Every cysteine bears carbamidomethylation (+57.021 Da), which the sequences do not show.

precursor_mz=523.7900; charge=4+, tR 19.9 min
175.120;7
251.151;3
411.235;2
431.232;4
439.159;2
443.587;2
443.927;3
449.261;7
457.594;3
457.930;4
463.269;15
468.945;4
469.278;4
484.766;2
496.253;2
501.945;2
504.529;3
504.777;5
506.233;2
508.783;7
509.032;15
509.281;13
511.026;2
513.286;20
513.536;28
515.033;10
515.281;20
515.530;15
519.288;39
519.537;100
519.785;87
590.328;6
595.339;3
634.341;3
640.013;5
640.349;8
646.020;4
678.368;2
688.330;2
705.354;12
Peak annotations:
175.120,y1
411.235,b12³⁺
431.232,y7²⁺
463.269,b13³⁺
484.766,y18⁴⁺
509.281,y8²⁺
519.288,precursor-H2O⁴⁺
519.537,precursor-NH3⁴⁺
519.785,precursor-NH3⁴⁺+i
590.328,y5
634.341,y12-H2O²⁺
640.013,b18³⁺
640.349,b18³⁺+i
646.020,y18³⁺
688.330,y6-NH3
705.354,y6
Best candidate: RRRPGPSGPGGRRDSSIQR (90%)
Mods: none
Molecular formula: C83H146N38O26
Monoisotopic mass: 2091.1270 Da
Precursor mass error: +1.8 ppm
Share of listed intensity explained: 65%
Organism: Homo sapiens

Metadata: Taxon: Homo sapiens. Digestion was done with trypsin. Note that fragmentation was by HCD.